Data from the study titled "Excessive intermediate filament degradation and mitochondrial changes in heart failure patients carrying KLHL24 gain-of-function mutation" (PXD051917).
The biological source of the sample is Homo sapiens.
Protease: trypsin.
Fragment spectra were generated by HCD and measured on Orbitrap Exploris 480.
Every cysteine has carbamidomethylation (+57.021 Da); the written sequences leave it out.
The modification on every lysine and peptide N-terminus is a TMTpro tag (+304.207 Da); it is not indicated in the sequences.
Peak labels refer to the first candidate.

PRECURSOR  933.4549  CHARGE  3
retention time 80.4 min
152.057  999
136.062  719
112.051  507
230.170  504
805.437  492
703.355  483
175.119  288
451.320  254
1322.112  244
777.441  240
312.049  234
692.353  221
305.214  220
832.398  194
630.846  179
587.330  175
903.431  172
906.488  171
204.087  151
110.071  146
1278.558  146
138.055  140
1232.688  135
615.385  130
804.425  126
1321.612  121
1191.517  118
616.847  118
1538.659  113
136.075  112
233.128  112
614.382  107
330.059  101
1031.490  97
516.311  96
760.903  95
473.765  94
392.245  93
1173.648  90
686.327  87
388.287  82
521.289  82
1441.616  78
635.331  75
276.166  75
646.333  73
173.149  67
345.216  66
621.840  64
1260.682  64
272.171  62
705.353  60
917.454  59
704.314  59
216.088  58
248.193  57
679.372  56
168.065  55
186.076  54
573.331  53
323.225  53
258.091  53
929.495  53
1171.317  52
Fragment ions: -
Possible peptides: no confident match